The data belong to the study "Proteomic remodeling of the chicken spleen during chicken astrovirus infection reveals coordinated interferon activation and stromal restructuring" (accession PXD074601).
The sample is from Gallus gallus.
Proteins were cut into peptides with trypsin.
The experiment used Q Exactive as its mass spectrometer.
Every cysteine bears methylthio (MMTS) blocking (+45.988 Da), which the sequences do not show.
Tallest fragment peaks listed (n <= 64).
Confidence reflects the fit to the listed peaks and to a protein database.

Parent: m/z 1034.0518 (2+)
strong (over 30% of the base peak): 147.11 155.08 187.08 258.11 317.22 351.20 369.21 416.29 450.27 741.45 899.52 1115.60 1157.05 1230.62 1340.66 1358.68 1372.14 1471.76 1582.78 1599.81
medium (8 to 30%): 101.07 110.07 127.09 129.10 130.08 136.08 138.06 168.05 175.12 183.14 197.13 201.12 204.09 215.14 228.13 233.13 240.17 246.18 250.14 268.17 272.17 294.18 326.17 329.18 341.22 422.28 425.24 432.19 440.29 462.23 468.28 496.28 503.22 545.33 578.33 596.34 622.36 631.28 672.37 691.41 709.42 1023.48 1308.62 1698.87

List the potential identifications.
GPLTVQIQDSEGTPVEVAVK
ID confidence: 99%
Lower-ranked matches: none

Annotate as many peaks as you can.
ion	m/z
y1	147.11
y3	317.22
y4	416.29
y5	545.33
y7	741.45
y9	899.52
y11	1115.60
y12	1230.62
y13	1358.68
y14	1471.76
y15	1599.81
b2	155.08
b3	268.17
b4	369.21
b5	468.28
b6	596.34
b7	709.42
y1-18	129.10
y13-18	1340.66
y15-17	1582.78
b4-18	351.20
b5-18	450.27
b6-18	578.33
b7-18	691.41
a2	127.09
a3	240.17
a4	341.22
a5	440.29
internal PV	197.13
internal TV	201.12
internal LT	215.14
internal VQ	228.13
internal PVE	326.17
internal TVQ	329.18
internal PVEV	425.24
internal PVEVA	496.28
Imm-Q	101.07

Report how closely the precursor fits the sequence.
From the calculated m/z, 1034.0521, an error of -0.2 ppm follows.

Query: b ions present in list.
b2, b3, b4, b5, b6 and b7.